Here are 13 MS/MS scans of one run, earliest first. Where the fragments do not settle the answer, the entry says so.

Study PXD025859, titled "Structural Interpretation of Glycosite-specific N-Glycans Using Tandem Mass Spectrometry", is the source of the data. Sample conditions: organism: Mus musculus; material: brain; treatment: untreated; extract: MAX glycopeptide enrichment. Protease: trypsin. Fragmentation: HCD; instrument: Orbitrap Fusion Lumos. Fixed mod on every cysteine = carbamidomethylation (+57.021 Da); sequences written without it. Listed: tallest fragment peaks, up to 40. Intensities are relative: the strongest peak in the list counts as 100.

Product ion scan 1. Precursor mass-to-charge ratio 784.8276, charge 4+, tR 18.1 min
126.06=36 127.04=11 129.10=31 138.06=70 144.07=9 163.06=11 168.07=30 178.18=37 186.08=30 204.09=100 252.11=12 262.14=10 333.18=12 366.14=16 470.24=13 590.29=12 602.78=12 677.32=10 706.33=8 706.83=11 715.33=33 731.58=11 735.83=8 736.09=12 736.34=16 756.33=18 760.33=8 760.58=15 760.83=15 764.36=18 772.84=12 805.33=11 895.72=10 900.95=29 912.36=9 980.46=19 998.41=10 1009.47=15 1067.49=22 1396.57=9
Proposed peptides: unidentified

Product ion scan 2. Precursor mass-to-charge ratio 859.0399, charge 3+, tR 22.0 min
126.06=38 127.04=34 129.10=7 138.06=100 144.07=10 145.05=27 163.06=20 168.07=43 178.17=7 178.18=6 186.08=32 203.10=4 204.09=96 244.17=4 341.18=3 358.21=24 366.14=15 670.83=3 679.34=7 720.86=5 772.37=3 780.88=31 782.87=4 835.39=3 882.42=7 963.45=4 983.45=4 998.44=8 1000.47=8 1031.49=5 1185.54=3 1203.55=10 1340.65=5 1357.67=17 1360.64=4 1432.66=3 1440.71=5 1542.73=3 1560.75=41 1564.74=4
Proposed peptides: unidentified

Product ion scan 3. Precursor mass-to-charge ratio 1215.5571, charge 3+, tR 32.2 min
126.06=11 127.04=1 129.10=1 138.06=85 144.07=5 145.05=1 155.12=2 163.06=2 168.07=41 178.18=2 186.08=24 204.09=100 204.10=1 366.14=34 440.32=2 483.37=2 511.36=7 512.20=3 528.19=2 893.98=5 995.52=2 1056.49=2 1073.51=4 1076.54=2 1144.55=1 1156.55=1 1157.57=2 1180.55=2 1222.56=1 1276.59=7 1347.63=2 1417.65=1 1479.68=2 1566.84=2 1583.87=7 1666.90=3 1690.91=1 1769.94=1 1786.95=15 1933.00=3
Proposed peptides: none found

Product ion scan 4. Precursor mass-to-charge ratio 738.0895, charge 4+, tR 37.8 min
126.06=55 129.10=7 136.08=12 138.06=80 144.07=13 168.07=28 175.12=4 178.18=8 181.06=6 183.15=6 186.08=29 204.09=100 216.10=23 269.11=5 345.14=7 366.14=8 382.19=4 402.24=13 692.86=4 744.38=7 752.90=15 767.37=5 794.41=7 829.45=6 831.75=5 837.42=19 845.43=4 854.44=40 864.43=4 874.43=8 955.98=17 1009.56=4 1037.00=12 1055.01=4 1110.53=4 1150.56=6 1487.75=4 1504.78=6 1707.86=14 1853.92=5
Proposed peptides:
  MHINGSNVQVLHR, glycosylated (about 1445 Da of glycan, composition uncertain) (prob. 0.90)
Ion assignments: 175.12 y_1+, 1009.56 y_9+, 269.11 b_2+, 382.19 b_3+, 138.06 oxonium HexNAc fragment, 144.07 oxonium HexNAc fragment, 168.07 oxonium HexNAc-2H2O, 186.08 oxonium HexNAc-H2O, 204.09 oxonium HexNAc, 366.14 oxonium HexHexNAc, 752.90 Y0++, 854.44 Y1++, 955.98 Y2++, 1037.00 Y3++, 1504.78 Y0+, 1707.86 Y1+, 1853.92 Y1+Fuc+

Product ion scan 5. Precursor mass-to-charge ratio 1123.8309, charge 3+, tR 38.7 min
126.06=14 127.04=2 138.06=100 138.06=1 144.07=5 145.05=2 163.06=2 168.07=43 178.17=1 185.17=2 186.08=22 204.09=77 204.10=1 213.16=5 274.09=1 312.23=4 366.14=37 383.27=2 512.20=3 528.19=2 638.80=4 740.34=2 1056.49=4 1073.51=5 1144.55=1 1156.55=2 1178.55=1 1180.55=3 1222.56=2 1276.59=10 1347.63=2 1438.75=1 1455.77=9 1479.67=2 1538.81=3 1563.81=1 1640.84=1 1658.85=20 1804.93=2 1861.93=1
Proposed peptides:
  VLVAPPSEEANTTK with an N-glycan of about 1914 Da, composition not settled (prob. 0.90)
Ion assignments: 1073.51 y_10+, 1144.55 y_11+, 213.16 b_2+, 312.23 b_3+, 383.27 b_4+, 1056.49 y_10-NH3+, 185.17 a_2+, 138.06 oxonium HexNAc fragment, 144.07 oxonium HexNAc fragment, 168.07 oxonium HexNAc-2H2O, 186.08 oxonium HexNAc-H2O, 204.09 oxonium HexNAc, 274.09 oxonium NeuAc-H2O, 366.14 oxonium HexHexNAc, 528.19 oxonium Hex2HexNAc, 1455.77 Y0+, 1658.85 Y1+, 1861.93 Y2+

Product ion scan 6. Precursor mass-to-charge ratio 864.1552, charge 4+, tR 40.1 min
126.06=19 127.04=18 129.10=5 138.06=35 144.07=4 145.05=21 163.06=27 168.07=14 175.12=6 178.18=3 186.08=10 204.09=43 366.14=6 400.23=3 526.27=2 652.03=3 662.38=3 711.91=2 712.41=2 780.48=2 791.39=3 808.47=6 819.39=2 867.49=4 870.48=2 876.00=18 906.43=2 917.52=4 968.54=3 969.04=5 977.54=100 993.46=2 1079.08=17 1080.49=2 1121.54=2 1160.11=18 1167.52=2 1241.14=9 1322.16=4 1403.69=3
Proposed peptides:
  LTNVTRPTGVVTSLHR carrying about 1703 Da of N-glycan of unsettled composition (prob. 0.90)
Ion assignments: 175.12 y_1+, 712.41 y_6+, 662.38 y_12++, 711.91 y_13++, 138.06 oxonium HexNAc fragment, 144.07 oxonium HexNAc fragment, 168.07 oxonium HexNAc-2H2O, 186.08 oxonium HexNAc-H2O, 204.09 oxonium HexNAc, 366.14 oxonium HexHexNAc, 652.03 Y1+++, 876.00 Y0++, 977.54 Y1++, 1079.08 Y2++, 1160.11 Y3++, 1241.14 Y4++, 1322.16 Y5++

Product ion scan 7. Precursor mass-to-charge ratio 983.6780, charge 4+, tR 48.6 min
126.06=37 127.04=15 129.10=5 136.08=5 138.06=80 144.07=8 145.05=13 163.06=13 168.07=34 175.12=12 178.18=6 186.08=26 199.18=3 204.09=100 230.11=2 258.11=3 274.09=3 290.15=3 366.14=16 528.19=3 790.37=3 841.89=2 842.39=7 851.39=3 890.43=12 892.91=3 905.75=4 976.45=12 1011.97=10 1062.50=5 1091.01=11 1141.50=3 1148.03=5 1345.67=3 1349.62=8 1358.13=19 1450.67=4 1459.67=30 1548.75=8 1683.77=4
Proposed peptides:
  IGSYNGTAGDSLSYHQGRPFSTEDR with an N-glycan of about 1216 Da, composition not settled (prob. 0.90)
Ion assignments: 175.12 y_1+, 290.15 y_2+, 851.39 y_7+, 790.37 y_13++, 890.43 y_15++, 976.45 y_17++, 1011.97 y_18++, 1062.50 y_19++, 1091.01 y_20++, 1148.03 y_21++, 138.06 oxonium HexNAc fragment, 144.07 oxonium HexNAc fragment, 168.07 oxonium HexNAc-2H2O, 186.08 oxonium HexNAc-H2O, 204.09 oxonium HexNAc, 366.14 oxonium HexHexNAc, 528.19 oxonium Hex2HexNAc, 905.75 Y0+++, 1358.13 Y0++, 1459.67 Y1++, 230.11 GTA internal, 136.08 Y immonium

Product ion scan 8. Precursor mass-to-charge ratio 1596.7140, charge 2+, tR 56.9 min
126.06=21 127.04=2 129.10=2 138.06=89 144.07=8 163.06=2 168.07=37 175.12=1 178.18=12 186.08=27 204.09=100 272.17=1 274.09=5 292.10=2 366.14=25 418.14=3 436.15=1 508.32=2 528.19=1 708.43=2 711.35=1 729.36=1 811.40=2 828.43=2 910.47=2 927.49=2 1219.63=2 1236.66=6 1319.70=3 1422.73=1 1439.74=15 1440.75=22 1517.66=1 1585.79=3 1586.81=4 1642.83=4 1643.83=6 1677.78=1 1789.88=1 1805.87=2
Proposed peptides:
  WINDTVVVYK plus an N-glycan near 1956 Da; its composition is open (prob. 0.90)
Ion assignments: 508.32 y_4+, 708.43 y_6+, 729.36 b_6+, 828.43 b_7+, 927.49 b_8+, 129.10 y_1-H2O+, 711.35 b_6-H2O+, 811.40 b_7-NH3+, 910.47 b_8-NH3+, 272.17 a_2+, 138.06 oxonium HexNAc fragment, 144.07 oxonium HexNAc fragment, 168.07 oxonium HexNAc-2H2O, 186.08 oxonium HexNAc-H2O, 204.09 oxonium HexNAc, 366.14 oxonium HexHexNAc, 528.19 oxonium Hex2HexNAc, 1236.66 Y0+, 1439.74 Y1+, 1585.79 Y1+Fuc+, 1642.83 Y2+, 1440.75 Y1+ 13C, 1586.81 Y1+Fuc+ 13C, 1643.83 Y2+ 13C

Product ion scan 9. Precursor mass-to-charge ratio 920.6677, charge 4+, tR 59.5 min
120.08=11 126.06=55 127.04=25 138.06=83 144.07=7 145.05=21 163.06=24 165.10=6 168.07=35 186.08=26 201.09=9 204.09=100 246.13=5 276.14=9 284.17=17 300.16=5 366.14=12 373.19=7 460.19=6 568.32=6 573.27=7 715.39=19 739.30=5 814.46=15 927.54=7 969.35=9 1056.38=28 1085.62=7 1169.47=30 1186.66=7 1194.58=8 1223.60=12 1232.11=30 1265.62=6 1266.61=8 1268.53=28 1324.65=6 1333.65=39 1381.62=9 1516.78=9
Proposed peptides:
  FQN(HexNAc2Hex5)SSFHVNSETGTLVFNAVHK (prob. 0.90)
Chemical formula: C156H239N33O69
Calculated mass: 3678.6207 Da
Ion assignments: 284.17 y_2+, 568.32 y_5+, 715.39 y_6+, 814.46 y_7+, 927.54 y_8+, 1085.62 y_10+, 1186.66 y_11+, 1516.78 y_14+, 276.14 b_2+, 460.19 b_4-NH3+, 138.06 oxonium HexNAc fragment, 144.07 oxonium HexNAc fragment, 168.07 oxonium HexNAc-2H2O, 186.08 oxonium HexNAc-H2O, 204.09 oxonium HexNAc, 366.14 oxonium HexHexNAc, 1232.11 Y0++, 1333.65 Y1++, 120.08 F immonium

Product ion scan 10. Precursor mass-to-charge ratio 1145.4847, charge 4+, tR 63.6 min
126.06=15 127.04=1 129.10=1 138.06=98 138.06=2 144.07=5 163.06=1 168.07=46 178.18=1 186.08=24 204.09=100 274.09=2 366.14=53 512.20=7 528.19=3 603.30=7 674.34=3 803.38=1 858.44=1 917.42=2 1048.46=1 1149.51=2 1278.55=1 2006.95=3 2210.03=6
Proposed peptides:
  AVISMLNETMNEAPEETK with an N-glycan of about 2571 Da, composition not settled, taking the precursor as the M+1 isotope peak (prob. 0.90)
Ion assignments: 603.30 y_5+, 674.34 y_6+, 803.38 y_7+, 917.42 y_8+, 1048.46 y_9+, 1149.51 y_10+, 1278.55 y_11+, 858.44 b_8+, 129.10 y_1-H2O+, 138.06 oxonium HexNAc fragment, 144.07 oxonium HexNAc fragment, 168.07 oxonium HexNAc-2H2O, 186.08 oxonium HexNAc-H2O, 204.09 oxonium HexNAc, 274.09 oxonium NeuAc-H2O, 366.14 oxonium HexHexNAc, 512.20 oxonium HexHexNAcFuc, 528.19 oxonium Hex2HexNAc, 2006.95 Y0+, 2210.03 Y1+

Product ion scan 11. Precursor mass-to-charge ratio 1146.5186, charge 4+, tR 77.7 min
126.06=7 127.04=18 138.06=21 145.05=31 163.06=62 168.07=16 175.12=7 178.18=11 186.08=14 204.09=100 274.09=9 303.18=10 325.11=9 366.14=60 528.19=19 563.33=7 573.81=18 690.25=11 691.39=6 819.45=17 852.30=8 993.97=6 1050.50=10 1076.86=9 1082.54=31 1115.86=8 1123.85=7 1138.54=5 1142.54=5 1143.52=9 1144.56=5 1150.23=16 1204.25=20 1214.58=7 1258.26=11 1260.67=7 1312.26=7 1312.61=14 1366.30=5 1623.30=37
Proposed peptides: unassigned

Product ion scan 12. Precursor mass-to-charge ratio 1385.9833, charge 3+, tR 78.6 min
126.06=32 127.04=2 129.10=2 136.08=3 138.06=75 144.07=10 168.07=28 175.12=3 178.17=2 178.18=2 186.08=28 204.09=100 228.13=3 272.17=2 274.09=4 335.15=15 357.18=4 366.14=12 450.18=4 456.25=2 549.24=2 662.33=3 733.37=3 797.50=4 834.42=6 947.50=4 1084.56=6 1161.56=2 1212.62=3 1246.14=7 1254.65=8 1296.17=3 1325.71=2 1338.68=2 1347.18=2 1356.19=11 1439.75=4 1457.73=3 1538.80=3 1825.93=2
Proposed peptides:
  VQEVLNGTEVNLQHLTALVDCR carrying about 1648 Da of N-glycan of unsettled composition (prob. 0.90)
Ion assignments: 175.12 y_1+, 335.15 y_2+, 450.18 y_3+, 549.24 y_4+, 662.33 y_5+, 733.37 y_6+, 834.42 y_7+, 947.50 y_8+, 1084.56 y_9+, 1212.62 y_10+, 1325.71 y_11+, 1439.75 y_12+, 1538.80 y_13+, 1825.93 y_16+, 228.13 b_2+, 357.18 b_3+, 456.25 b_4+, 138.06 oxonium HexNAc fragment, 144.07 oxonium HexNAc fragment, 168.07 oxonium HexNAc-2H2O, 186.08 oxonium HexNAc-H2O, 204.09 oxonium HexNAc, 366.14 oxonium HexHexNAc, 1254.65 Y0++, 1356.19 Y1++, 1457.73 Y2++

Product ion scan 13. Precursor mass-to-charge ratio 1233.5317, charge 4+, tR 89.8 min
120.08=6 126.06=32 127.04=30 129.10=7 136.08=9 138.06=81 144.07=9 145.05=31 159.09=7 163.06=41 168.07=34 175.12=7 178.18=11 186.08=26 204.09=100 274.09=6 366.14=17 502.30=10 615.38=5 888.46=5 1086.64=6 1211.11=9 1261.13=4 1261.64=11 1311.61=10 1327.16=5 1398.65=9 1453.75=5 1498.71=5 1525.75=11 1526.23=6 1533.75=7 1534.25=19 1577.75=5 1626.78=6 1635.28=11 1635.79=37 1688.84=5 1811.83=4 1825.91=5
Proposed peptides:
  VNSN(HexNAc2Hex9)MTGYYIVHYAHDDWTALINQLK (prob. 0.90)
Chemical formula: C209H320N38O96S
Calculated mass: 4930.1047 Da
Ion assignments: 502.30 y_4+, 615.38 y_5+, 1086.64 y_9+, 1453.75 y_12+, 1261.13 y_21++, 129.10 y_1-H2O+, 138.06 oxonium HexNAc fragment, 144.07 oxonium HexNAc fragment, 168.07 oxonium HexNAc-2H2O, 186.08 oxonium HexNAc-H2O, 204.09 oxonium HexNAc, 366.14 oxonium HexHexNAc, 1533.75 Y0++, 1635.28 Y1++, 136.08 Y immonium, 159.09 W immonium, 1261.64 y_21++ 13C, 1534.25 Y0++ 13C, 1635.79 Y1++ 13C